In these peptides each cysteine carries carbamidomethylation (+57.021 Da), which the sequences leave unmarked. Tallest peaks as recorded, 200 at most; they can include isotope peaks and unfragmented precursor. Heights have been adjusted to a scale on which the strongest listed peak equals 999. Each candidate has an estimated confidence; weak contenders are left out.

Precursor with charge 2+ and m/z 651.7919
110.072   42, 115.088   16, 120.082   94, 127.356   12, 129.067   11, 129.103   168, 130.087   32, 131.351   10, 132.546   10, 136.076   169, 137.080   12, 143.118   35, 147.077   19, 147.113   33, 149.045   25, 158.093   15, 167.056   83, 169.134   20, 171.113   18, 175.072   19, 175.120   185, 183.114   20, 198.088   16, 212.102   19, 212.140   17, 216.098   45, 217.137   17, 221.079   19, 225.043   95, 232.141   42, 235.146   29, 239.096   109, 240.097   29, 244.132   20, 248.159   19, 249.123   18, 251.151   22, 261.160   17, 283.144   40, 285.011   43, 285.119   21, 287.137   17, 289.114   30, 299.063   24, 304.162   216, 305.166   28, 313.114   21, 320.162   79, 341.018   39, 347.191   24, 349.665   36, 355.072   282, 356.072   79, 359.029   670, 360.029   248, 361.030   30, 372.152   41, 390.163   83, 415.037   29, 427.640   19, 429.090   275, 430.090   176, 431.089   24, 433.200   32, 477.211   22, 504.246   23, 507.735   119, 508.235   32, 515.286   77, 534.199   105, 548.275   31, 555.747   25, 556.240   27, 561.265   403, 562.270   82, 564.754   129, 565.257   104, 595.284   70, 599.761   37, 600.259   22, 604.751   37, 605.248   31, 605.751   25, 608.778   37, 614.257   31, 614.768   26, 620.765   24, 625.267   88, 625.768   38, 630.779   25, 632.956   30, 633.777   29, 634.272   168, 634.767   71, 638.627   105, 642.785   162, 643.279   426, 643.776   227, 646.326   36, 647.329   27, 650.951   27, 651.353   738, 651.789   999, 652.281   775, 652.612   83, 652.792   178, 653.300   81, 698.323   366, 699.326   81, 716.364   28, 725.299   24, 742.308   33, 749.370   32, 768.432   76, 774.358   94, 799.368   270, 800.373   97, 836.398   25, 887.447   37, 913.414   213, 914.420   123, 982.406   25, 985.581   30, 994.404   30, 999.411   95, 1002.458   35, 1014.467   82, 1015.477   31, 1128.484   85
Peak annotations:
  175.120 y1 +R
  304.162 y2 +E
  433.200 y3 +E
  504.246 y4 +A
  561.265 y5 +G
  698.323 y6 +H
  349.665 y6 2+
  799.368 y7 +T
  913.414 y8 +N
  1014.467 y9 +T
  507.735 y9 2+
  564.754 y10 2+ +N
  175.072 b2 +SS
  289.114 b3 +N
  390.163 b4 +T
  742.308 b7 +NTH
  999.411 b10 +GAE
  158.093 y1-NH3
  287.137 y2-NH3
  555.747 y10-H2O 2+
  556.240 y10-NH3 2+
  599.761 y11-NH3 2+
  372.152 b4-H2O
  147.077 a2
  642.785 p-H2O 2+
  643.279 p-NH3 2+
  651.789 p 2+
  129.067 GA internal
  198.088 NT-H2O internal
  216.098 NT internal
  110.072 immonium H
  305.166 y2 M+1
  508.235 y9 2+ M+1
  562.270 y5 M+1
  565.257 y10 2+ M+1
  600.259 y11-NH3 2+ M+1
  643.776 p-NH3 2+ M+1
  699.326 y6 M+1
  800.373 y7 M+1
  914.420 y8 M+1
  1015.477 y9 M+1
Peptide call: SSNTNTHGAEER (almost certain)
Monoisotopic mass: 1301.5596 Da
Precursor mass error: +7.4 ppm
Matched intensity: 42%
Backbone bonds with an ion: 10 of 11
Species: Homo sapiens
Precursor neutral mass: 1301.569 Da

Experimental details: Species sampled: Homo sapiens. The peptide ions were fragmented by HCD.